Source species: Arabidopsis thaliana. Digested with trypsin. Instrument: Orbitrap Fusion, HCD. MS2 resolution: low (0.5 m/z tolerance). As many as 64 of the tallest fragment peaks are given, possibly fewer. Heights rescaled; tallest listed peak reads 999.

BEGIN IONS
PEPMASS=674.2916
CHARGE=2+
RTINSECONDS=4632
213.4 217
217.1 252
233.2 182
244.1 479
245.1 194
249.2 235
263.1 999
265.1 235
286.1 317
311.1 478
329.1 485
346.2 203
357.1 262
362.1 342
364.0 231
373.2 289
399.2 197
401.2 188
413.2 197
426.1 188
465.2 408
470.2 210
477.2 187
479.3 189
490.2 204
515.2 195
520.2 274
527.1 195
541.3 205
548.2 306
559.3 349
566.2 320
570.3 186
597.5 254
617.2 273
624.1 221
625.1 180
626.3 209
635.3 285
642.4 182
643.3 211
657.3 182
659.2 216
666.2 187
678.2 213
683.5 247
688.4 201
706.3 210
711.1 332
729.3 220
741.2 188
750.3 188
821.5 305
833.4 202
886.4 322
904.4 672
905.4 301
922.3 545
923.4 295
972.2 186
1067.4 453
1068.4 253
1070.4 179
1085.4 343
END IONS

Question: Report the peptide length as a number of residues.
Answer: Its length is 12 residues.

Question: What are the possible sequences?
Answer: ADGLSDFDTYIM 0.99

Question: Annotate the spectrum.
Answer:
263.1 → y2
642.4 → y5
904.4 → y7
244.1 → b3
357.1 → b4
559.3 → b6
706.3 → b7
821.5 → b8
922.3 → b9
1085.4 → b10
688.4 → b7-H2O
1067.4 → b10-H2O
329.1 → a4
426.1 → y3 or b5-H2O
905.4 → y7+i
923.4 → b9+i
1068.4 → b10-H2O+i

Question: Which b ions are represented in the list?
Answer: b3, b4, b6, b7, b8, b9 and b10.

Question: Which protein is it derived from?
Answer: Zinc finger BED domain-containing protein DAYSLEEPER (HAT, Q9M2N5), residues 571 to 582 (shared; other genes: 2).

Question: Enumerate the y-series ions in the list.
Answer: y2, y5 and y7.

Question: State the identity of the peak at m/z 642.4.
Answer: Assignment for m/z 642.4: y5, i.e. the last 5 residues (DTYIM), charge 1+.